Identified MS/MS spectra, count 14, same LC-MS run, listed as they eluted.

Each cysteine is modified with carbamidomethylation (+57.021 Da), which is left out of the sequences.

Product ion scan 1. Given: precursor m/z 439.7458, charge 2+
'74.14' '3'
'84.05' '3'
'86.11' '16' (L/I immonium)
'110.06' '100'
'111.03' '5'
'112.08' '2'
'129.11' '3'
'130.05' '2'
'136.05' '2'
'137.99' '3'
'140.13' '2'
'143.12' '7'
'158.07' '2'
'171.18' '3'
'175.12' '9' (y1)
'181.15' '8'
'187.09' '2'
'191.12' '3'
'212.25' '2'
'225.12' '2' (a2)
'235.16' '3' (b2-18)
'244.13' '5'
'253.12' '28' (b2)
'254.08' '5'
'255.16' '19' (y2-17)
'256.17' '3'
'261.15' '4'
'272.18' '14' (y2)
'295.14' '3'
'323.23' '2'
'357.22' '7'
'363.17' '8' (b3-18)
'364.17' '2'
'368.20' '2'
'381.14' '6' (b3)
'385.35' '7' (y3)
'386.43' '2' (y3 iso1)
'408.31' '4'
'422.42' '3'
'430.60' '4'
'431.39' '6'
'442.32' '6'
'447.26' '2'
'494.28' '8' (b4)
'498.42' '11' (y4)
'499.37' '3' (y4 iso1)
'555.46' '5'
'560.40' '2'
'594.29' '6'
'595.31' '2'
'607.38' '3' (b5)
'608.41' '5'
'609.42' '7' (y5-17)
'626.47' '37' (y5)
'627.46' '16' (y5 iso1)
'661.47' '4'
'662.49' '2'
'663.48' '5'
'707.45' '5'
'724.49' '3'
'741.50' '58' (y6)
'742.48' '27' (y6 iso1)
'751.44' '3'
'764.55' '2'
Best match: HDQLLPR, 0.99
PTMs: none | Explained intensity: 53% | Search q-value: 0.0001 | Order taken from the database: none

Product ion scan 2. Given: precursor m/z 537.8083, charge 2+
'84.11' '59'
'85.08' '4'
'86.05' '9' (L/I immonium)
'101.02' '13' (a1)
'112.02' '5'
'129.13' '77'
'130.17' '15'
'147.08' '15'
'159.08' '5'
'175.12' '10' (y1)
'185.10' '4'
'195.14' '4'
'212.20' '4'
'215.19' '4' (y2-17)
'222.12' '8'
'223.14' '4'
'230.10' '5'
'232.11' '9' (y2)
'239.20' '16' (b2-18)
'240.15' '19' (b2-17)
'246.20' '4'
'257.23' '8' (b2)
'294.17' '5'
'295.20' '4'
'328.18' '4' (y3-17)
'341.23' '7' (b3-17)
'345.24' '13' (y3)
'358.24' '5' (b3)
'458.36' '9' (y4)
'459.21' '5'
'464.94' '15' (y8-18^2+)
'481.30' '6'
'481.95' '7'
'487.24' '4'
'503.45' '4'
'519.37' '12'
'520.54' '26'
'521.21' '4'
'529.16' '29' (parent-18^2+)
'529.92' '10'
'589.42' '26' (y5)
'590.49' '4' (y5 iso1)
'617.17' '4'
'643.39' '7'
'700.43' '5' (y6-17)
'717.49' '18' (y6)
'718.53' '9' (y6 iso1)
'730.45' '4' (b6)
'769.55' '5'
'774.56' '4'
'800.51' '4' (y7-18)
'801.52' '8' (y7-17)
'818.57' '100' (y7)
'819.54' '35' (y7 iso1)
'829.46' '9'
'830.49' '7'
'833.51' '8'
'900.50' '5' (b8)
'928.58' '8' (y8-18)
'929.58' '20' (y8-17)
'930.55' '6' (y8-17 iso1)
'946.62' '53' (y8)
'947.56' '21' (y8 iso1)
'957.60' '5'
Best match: KQTQMILGR, 0.99
PTMs: none | Explained intensity: 59% | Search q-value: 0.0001 | Order taken from the database: none

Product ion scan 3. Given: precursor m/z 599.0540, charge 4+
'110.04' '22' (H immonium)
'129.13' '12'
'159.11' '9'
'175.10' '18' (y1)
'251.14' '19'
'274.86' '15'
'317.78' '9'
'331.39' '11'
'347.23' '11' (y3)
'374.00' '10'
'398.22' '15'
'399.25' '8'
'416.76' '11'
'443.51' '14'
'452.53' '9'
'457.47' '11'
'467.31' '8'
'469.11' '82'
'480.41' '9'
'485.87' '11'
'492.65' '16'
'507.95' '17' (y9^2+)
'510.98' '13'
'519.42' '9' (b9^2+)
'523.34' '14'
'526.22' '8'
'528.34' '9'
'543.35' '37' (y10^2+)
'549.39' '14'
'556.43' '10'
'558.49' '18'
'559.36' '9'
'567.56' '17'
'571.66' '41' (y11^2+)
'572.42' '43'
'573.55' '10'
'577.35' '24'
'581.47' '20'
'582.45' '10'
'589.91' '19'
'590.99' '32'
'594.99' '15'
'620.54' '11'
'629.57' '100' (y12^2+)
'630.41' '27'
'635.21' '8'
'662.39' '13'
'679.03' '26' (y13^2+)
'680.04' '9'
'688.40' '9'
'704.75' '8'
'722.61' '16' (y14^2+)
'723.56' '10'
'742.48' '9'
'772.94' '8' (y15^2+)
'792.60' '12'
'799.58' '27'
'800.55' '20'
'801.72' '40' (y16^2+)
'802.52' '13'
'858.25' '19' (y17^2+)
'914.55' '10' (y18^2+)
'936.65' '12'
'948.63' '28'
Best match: QYHHLLGTSVDGAEVRPADATR, 0.99
PTMs: none | Explained intensity: 32% | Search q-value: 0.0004 | Order taken from the database: Q1-H4, E14-D19, A20-T21

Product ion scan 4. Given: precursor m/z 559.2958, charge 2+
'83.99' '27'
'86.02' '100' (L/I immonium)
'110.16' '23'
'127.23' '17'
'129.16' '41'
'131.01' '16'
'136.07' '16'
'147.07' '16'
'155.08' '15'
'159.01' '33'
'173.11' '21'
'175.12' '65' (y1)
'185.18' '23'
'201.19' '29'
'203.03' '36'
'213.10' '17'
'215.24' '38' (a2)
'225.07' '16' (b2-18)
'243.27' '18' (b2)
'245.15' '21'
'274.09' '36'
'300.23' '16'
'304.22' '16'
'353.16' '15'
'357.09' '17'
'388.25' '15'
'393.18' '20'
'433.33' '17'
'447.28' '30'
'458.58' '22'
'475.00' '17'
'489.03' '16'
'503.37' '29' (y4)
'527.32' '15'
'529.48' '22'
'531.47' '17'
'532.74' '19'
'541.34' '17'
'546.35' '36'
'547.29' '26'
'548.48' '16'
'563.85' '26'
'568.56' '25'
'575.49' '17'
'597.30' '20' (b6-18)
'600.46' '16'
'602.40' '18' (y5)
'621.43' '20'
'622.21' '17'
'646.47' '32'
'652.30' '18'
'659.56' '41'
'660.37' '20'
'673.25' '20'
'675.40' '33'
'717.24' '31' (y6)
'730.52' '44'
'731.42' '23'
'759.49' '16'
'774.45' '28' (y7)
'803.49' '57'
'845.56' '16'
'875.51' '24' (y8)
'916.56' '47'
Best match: ELTGDVNLTR, 0.90; EAVSAAALETR, 0.10
Different peptides fit this precursor.
PTMs: none | Explained intensity: 24% | Order taken from the database: E1-L2, N7-T9

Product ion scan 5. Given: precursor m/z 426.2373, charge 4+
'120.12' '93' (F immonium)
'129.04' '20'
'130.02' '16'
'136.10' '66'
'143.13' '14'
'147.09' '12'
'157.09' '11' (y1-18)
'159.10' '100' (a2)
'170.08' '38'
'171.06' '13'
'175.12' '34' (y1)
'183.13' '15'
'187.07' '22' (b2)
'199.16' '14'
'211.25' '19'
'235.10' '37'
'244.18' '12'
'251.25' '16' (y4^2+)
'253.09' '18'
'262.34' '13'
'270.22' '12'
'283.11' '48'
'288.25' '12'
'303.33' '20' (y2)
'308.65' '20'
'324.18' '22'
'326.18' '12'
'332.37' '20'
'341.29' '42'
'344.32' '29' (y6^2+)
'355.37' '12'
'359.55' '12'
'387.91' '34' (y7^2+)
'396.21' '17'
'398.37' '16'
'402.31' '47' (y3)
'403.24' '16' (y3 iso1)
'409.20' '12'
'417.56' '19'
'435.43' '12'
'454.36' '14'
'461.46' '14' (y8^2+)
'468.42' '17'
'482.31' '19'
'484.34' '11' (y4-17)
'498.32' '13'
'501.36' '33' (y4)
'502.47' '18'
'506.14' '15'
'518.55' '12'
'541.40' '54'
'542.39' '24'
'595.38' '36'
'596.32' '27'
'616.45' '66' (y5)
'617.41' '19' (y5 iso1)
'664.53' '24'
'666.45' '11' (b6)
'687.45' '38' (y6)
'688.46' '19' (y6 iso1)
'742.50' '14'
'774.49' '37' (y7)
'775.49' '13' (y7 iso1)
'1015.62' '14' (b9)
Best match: DAIRPIDFSADVVKR, 0.99
PTMs: none | Explained intensity: 44% | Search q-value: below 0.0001 | Order taken from the database: D1-A2, I3-I6

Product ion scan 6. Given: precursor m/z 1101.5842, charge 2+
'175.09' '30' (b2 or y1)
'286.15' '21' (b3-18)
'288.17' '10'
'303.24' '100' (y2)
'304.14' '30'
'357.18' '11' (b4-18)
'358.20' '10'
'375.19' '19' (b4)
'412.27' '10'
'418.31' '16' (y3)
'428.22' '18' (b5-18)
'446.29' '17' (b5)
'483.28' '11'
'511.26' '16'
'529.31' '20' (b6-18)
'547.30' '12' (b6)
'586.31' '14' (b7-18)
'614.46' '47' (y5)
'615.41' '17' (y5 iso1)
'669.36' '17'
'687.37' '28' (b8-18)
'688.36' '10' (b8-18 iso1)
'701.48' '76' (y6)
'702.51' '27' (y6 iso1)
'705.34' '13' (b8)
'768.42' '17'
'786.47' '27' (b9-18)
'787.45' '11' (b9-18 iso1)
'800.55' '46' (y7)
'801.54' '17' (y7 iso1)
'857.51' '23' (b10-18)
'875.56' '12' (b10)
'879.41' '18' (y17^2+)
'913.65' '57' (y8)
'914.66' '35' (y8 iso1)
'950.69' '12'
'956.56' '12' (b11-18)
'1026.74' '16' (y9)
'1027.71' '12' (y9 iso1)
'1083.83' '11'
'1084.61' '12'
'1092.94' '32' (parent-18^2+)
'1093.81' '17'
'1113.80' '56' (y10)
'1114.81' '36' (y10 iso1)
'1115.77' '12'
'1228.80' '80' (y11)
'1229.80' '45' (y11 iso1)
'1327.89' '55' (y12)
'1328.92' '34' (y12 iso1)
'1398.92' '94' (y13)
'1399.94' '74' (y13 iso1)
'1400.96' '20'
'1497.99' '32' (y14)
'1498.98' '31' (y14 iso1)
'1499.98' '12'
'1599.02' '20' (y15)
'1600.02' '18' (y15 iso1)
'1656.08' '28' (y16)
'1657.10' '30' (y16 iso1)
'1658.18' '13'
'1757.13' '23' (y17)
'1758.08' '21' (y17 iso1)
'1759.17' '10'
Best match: SSEAATGTVAVDSIIVSPVDKR, 0.99
PTMs: none | Explained intensity: 86% | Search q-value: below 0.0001 | Order taken from the database: S1-A4, P18-V19, K21-R22

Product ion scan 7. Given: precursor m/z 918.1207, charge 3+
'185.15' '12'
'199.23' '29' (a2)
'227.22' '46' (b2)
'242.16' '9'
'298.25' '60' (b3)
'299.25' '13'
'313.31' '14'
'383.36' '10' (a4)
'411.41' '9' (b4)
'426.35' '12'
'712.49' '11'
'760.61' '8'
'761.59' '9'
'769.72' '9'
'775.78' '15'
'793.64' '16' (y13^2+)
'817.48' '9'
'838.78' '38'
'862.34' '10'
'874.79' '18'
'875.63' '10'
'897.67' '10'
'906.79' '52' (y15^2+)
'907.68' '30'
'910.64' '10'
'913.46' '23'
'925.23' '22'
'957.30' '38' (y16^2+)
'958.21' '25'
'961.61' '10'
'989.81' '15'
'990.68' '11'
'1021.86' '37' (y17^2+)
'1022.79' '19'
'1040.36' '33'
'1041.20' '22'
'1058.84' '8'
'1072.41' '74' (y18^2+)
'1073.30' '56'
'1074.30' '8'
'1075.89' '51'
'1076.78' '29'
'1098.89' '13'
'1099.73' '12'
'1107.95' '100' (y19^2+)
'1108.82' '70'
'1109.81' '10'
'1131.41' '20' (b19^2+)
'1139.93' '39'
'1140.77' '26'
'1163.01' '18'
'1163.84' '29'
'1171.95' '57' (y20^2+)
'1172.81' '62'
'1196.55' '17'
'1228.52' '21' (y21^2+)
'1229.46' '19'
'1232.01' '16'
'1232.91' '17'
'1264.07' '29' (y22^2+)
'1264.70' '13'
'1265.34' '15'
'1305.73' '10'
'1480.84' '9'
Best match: LLALQATETPEYREM(+15.99)EEQLSAASR, 0.90
PTMs: oxidation on M15 | Explained intensity: 38% | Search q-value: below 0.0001 | Order taken from the database: P10-E11, Y12-L19, S20-R24

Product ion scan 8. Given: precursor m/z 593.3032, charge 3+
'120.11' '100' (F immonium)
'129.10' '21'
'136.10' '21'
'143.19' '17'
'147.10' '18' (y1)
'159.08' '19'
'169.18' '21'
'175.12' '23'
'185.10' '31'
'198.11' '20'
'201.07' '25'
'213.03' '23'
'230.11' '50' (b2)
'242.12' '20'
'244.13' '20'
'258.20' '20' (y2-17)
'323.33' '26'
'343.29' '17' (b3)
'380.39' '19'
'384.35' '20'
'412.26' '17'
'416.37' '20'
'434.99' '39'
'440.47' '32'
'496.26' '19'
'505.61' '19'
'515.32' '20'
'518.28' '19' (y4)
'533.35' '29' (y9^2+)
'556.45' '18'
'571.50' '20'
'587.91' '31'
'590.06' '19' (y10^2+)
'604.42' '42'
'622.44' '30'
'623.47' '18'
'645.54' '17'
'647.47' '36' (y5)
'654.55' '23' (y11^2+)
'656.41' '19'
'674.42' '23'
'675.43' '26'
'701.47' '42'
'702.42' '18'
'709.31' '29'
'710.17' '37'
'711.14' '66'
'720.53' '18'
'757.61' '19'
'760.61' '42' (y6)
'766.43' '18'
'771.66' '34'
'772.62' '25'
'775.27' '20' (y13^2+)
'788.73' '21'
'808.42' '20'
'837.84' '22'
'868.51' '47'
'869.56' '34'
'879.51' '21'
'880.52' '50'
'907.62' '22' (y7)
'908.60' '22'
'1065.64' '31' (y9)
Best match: NDLQELSAFLEENKK, 0.99
PTMs: none | Explained intensity: 26% | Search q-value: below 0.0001 | Order taken from the database: N1-D2, S7-A8, E12-K14

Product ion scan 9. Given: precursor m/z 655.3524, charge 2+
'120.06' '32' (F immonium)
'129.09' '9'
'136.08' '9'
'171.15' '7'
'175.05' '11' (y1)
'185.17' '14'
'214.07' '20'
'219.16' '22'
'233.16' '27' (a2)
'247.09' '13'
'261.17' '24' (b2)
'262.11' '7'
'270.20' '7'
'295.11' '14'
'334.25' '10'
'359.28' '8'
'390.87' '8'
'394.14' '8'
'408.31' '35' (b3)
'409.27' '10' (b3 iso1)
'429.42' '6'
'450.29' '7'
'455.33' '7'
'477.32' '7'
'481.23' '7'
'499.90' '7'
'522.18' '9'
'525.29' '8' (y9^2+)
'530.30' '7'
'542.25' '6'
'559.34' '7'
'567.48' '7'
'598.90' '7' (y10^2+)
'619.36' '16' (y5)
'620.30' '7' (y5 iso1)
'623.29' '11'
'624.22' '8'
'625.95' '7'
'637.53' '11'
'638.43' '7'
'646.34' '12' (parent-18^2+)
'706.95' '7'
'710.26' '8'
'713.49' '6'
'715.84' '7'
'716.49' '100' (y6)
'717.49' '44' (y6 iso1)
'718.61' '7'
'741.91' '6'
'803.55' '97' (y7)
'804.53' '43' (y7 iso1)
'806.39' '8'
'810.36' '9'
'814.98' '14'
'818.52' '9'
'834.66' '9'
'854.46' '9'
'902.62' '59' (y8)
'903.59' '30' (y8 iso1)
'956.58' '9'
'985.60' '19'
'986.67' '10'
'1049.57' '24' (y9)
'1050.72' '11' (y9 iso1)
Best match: IFM(+15.99)VSPPFLSR, 0.99
PTMs: oxidation on M3 | Explained intensity: 59% | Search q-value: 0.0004 | Order taken from the database: P7-S10

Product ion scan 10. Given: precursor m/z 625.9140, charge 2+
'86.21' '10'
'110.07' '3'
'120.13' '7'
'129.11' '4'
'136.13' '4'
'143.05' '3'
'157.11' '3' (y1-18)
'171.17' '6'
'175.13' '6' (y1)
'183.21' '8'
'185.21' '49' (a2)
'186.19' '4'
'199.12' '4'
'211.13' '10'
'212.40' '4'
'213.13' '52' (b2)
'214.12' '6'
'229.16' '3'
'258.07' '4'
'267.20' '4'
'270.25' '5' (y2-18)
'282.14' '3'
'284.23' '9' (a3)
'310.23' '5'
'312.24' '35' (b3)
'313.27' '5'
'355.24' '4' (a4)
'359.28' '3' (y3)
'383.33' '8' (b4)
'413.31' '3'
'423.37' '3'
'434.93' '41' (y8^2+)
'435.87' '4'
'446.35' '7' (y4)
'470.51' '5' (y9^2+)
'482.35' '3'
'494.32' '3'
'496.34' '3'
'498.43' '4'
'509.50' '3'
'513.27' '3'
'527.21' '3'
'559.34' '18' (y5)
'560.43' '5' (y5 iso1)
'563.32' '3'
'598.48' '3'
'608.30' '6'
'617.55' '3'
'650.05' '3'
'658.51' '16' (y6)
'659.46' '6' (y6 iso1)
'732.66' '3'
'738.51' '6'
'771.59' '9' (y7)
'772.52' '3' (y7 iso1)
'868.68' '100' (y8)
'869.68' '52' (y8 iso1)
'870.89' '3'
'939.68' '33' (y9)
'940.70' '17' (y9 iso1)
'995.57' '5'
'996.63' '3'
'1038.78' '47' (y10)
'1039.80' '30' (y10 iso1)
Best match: LVVAPLVLSAIR, 0.99
PTMs: none | Explained intensity: 77% | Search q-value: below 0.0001 | Order taken from the database: L1-V2, A10-I11

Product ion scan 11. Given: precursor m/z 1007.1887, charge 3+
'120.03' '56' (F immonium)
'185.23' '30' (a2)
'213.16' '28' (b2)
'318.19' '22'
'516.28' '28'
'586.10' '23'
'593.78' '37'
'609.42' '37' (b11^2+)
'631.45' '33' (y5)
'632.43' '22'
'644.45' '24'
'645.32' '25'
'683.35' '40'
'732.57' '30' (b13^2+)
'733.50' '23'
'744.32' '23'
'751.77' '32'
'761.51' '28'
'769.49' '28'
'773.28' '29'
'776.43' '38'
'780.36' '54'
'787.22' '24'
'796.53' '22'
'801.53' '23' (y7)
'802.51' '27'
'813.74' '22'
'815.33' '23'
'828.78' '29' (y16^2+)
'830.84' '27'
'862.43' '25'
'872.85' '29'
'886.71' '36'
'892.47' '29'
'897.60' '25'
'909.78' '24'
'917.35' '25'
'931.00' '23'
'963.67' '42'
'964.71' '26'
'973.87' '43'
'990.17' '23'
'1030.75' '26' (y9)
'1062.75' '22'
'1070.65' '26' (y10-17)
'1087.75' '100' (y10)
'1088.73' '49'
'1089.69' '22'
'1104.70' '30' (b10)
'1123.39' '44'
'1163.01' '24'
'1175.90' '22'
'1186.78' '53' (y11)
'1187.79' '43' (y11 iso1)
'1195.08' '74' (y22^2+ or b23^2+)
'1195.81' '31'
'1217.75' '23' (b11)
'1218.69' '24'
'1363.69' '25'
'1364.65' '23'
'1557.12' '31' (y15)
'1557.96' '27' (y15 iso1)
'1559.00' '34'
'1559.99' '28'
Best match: LVAM(+15.99)NSPDM(+15.99)ILFVGEALVGNDAVDQLKK, 0.90
PTMs: oxidation on M4 and oxidation on M9 | Explained intensity: 35% | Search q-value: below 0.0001 | Order taken from the database: L1-V2, A3-I10, G14-L17, N20-D21, A22-V23, D24-K28

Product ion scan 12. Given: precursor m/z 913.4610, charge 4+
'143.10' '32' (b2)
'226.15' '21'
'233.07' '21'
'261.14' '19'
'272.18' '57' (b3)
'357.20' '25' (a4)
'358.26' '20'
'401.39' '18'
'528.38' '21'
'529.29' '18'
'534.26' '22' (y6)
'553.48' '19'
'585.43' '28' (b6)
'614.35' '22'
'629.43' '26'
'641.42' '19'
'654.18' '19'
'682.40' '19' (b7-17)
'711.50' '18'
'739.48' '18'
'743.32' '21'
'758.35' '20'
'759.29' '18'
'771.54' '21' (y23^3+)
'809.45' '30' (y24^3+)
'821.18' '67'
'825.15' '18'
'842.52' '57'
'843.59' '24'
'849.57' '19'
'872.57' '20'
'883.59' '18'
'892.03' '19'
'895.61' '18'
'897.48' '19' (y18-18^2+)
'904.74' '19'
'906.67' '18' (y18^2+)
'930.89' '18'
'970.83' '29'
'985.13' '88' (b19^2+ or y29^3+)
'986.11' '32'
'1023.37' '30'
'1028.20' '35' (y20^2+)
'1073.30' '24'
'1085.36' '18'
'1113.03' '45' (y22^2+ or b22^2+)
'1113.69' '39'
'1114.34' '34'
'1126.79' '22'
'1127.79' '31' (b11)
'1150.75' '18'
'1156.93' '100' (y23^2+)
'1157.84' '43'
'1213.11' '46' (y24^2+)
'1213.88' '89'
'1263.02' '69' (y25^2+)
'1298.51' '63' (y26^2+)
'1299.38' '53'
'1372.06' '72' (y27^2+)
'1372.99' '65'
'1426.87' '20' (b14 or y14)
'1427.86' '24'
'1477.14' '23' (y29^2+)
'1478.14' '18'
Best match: AAEIEANPLFAVLSGLQDEAGKPELSETHVSGDAGK, 0.90
PTMs: none | Explained intensity: 42% | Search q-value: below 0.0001 | Order taken from the database: I4-A6, P8-L9, S14-L16, Q17-D18, E19-V30, S31-K36

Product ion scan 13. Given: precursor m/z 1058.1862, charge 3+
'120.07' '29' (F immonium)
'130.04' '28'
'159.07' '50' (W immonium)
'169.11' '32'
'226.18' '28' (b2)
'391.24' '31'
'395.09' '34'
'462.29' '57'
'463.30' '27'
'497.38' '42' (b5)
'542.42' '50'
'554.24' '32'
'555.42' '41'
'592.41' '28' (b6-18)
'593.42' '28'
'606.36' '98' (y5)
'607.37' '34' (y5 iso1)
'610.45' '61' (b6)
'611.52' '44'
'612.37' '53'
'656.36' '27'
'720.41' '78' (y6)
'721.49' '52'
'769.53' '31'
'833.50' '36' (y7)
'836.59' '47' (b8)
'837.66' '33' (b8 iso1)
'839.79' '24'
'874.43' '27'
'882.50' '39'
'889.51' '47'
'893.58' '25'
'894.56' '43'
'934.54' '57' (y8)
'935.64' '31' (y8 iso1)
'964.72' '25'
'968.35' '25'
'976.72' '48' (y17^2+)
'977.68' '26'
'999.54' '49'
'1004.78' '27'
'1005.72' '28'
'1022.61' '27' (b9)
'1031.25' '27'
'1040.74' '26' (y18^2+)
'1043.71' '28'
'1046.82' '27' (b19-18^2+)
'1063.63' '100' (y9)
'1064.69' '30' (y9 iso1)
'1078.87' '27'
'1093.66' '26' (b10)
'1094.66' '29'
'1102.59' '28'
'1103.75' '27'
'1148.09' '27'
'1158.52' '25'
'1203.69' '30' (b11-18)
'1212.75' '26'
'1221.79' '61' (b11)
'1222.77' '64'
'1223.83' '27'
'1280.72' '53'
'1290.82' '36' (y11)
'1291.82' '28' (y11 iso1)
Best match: QPISALPEWAQPAFSCVNIETLNPM(+15.99)QSK, 0.90
PTMs: oxidation on M25 | Explained intensity: 45% | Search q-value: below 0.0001 | Order taken from the database: Q1-P2, I3-A5, P7-E8, P12-V17, N18-I19, P24-K28

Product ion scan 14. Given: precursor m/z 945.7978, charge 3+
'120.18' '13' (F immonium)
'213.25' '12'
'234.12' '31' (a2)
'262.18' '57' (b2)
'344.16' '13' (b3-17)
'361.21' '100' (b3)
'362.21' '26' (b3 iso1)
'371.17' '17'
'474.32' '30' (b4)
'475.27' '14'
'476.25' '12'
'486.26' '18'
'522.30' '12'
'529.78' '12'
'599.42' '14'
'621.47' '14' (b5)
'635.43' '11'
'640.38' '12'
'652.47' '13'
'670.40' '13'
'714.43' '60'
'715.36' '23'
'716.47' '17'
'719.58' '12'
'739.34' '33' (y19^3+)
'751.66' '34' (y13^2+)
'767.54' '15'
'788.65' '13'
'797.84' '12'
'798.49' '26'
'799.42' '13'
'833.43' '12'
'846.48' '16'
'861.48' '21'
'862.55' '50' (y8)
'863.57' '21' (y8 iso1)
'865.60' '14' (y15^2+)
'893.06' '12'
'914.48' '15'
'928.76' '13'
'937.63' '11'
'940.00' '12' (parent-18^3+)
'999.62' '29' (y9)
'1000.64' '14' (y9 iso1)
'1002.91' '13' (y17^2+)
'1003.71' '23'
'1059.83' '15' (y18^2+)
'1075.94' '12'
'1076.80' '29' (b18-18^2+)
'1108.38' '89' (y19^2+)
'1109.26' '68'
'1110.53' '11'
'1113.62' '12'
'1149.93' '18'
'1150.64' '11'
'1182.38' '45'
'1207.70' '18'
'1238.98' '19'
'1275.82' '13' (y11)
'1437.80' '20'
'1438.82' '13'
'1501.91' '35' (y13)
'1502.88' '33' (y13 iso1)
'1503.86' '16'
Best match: NFVLFPLCDLDPEYIHPVEGM(+15.99)SVK, 0.99
PTMs: oxidation on M21 | Explained intensity: 49% | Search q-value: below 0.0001 | Order taken from the database: N1-F2, C8-D9, L10-D11, P12-E13, Y14-I15, P17-K24

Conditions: The sample is from Toxoplasma gondii. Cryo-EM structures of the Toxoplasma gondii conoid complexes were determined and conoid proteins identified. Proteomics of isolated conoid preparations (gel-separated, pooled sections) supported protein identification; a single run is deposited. Digestion was done with trypsin. The mass spectrometer used for acquisition was Orbitrap Eclipse. MS2 resolution: low (0.5 m/z tolerance).